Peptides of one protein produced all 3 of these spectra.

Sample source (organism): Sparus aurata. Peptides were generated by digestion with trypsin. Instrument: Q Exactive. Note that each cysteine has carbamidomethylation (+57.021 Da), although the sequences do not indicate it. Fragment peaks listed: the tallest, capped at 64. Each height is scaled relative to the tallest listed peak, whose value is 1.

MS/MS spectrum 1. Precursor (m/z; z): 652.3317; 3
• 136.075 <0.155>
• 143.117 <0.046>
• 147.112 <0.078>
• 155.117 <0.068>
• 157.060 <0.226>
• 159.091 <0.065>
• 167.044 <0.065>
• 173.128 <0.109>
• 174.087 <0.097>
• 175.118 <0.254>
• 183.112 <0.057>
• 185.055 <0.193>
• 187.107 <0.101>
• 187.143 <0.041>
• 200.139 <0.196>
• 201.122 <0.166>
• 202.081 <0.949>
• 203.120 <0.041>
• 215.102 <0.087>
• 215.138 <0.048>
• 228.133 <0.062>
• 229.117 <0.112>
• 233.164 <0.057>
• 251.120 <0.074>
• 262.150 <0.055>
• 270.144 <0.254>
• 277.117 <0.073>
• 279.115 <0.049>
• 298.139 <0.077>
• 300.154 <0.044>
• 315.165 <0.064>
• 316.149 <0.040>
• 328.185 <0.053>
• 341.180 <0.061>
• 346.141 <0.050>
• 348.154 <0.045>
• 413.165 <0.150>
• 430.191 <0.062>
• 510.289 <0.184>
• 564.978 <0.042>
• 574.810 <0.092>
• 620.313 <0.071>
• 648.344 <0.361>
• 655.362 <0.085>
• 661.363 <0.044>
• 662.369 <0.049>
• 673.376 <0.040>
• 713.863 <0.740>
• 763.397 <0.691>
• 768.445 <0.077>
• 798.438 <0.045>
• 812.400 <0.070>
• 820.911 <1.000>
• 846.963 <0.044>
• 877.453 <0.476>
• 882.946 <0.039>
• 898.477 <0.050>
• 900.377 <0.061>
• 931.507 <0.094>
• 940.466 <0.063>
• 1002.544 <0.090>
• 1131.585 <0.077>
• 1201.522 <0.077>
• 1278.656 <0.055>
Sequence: SNIDVMFEAYINNLRR (confident)
Fragment assignments:
175.12	y1
510.29	y8^2
574.81	y9^2
648.34	y10^2
713.86	y11^2
763.40	y12^2
820.91	y13^2
877.45	y14^2
202.08	b2
315.17	b3
430.19	b4
655.36	y5-NH3
328.19	y5-NH3^2
768.45	y6-NH3
931.51	y7-NH3
1002.54	y8-NH3
1131.59	y9-NH3
1278.66	y10-NH3
812.40	y13-NH3^2
185.06	b2-NH3
298.14	b3-NH3
413.17	b4-NH3
174.09	a2
187.11	DV-CO internal
200.14	NI-CO internal
201.12	ID-CO internal
215.10	DV internal
228.13	NI internal
229.12	ID internal
251.12	MF-CO internal
277.12	FE internal
279.12	MF internal
346.14	DVM internal
348.15	FEA internal
136.08	Y immonium

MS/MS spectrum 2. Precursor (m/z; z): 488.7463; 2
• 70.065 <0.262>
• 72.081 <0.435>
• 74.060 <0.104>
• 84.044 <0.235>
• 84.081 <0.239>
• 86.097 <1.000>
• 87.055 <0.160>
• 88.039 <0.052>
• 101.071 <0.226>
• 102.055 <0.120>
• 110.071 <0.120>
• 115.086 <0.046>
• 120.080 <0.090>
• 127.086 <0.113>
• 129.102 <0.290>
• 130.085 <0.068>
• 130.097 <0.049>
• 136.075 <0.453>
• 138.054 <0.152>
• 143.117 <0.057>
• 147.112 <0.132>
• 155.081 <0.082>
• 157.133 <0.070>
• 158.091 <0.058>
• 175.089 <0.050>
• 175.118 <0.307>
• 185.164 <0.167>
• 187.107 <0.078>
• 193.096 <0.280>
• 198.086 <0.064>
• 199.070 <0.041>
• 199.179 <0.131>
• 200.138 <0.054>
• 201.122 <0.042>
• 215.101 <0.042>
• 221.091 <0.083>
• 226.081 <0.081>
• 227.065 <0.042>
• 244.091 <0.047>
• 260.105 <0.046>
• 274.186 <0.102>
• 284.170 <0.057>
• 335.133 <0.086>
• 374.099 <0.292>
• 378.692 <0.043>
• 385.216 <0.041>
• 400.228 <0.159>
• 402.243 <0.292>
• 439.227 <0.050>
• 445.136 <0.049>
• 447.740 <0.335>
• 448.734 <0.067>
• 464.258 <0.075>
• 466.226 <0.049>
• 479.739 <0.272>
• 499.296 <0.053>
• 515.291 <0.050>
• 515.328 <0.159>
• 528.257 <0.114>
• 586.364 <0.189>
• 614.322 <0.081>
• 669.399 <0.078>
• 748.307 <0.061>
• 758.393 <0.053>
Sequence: QDM[Oxidation]ALQVR (confident)
Fragment assignments:
175.12	y1
274.19	y2
402.24	y3
515.33	y4
586.36	y5
244.09	b2
158.09	y1-NH3
385.22	y3-NH3
669.40	y6-CH4SO
226.08	b2-H2O
227.07	b2-NH3
374.10	b3-NH3
445.14	b4-NH3
101.07	a1
479.74	prec-H2O^2
72.08	V immonium
84.04	Q-NH3 immonium
86.10	L/I immonium
88.04	D immonium

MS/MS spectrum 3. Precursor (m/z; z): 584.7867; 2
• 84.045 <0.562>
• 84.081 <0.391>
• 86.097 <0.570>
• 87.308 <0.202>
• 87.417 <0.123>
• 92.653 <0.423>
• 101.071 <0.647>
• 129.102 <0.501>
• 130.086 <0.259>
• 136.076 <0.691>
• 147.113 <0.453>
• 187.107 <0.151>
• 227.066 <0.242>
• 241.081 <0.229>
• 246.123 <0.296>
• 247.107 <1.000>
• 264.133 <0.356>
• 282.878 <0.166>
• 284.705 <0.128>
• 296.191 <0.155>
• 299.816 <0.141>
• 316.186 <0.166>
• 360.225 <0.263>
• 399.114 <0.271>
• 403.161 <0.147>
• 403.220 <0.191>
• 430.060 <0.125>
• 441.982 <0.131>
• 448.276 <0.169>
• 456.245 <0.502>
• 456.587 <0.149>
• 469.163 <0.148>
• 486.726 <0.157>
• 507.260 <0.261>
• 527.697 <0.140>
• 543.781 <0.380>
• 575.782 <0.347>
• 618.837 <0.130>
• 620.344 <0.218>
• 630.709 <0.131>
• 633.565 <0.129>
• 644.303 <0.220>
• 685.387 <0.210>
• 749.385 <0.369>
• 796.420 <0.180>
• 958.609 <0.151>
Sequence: QYQELM[Oxidation]NVK (confident)
Fragment assignments:
147.11	y1
360.23	y3
507.26	y4
620.34	y5
749.39	y6
129.10	y1-H2O
130.09	y1-NH3
685.39	y6-CH4SO
403.16	b3-NH3
644.30	b5-H2O
101.07	a1
264.13	a2
575.78	prec-H2O^2
84.05	E-H2O immonium
84.08	K-NH3 immonium
86.10	L/I immonium
136.08	Y immonium

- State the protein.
  Keratin, type II cytoskeletal 8-like (LOC115583920, A0A671XHD7).

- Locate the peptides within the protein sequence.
  SNIDVMFEAYINNLRR (203-218), QDMALQVR (434-441), QYQELMNVK (442-450).

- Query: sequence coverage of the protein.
  33 of 613 residues covered (5%).